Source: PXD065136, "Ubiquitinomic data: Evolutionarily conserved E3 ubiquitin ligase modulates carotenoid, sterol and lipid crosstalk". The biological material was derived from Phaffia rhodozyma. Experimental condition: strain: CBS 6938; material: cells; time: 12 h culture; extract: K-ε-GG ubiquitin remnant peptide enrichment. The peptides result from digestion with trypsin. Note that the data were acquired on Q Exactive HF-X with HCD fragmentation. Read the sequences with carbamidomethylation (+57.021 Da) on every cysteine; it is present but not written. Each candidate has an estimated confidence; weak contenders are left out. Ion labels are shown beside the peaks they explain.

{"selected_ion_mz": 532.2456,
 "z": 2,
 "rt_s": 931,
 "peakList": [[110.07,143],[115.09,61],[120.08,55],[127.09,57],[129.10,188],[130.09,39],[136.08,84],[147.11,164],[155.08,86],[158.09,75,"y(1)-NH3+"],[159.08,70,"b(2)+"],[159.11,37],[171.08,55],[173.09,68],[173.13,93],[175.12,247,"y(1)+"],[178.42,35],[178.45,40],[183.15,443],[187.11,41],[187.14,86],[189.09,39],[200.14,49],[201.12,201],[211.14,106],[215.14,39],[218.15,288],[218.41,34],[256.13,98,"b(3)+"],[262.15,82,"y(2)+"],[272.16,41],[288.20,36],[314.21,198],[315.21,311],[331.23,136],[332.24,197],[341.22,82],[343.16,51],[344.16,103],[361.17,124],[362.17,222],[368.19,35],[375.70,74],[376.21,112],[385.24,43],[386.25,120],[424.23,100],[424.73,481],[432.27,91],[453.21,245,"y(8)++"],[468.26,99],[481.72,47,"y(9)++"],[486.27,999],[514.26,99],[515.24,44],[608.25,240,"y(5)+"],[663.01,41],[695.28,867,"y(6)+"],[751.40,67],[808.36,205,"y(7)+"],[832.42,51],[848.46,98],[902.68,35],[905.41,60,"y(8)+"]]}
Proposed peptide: TGPISGCESR
Assignment confidence: very high
Alternative assignments: nothing close
Modified residues: only the fixed ones
Calculated monoisotopic mass: 1062.4764 Da
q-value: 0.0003
Protein: Dimethylaniline monooxygenase (A0A0F7SVF0)
Observed mass: 1062.477 Da
Residues the ladder does not order: G6-E8